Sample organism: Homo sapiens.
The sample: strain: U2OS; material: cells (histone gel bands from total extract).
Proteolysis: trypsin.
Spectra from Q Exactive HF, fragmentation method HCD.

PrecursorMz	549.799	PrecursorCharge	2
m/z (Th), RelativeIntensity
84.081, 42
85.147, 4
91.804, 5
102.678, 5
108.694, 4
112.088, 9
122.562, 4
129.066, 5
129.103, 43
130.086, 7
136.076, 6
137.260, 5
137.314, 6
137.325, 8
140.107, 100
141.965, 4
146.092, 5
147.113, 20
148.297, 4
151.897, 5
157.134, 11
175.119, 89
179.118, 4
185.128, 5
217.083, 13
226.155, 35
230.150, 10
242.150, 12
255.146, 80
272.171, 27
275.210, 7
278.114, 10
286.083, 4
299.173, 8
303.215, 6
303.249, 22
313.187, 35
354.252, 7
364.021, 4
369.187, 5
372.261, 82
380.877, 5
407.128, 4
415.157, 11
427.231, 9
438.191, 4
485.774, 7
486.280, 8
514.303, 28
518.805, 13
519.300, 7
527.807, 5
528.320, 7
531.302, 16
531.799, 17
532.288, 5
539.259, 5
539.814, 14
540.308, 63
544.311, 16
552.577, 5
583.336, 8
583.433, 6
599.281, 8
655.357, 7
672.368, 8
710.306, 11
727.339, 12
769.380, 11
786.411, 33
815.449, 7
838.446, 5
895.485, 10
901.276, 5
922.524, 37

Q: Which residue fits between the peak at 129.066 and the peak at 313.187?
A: Spacing 184.121 -> lysine (K) with propionylation, residue mass 184.121.

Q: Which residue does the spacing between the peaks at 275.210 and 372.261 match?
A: The separation is 97.051, consistent with proline (P) at residue mass 97.053.

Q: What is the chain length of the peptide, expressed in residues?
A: 10 residues.

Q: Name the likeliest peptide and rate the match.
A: AGK(+56.03)NQGDPKK (0.90)

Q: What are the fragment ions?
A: y1 (147.113), y2 (275.210), y3 (372.261), y5 (544.311), y6 (672.368), y7 (786.411), y8 2+ (485.774), b2 (129.066), b3 (313.187), b4 (427.231), b7 (727.339), y1-H2O (129.103), y1-NH3 (130.086), y3-H2O (354.252), y7-NH3 (769.380), b7-NH3 (710.306), internal NQGD (415.157), imm. K-NH3 (84.081)

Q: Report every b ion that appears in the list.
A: b2, b3, b4 and b7.

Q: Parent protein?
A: Nucleolin (NCL, P19338), residues 7 to 16.

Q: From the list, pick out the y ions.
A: y1, y2, y3, y5, y6, y7 and y8.

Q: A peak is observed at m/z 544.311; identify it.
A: m/z: 544.311 | Ion: y5 | Description: the last 5 residues (GDPKK), charge 1+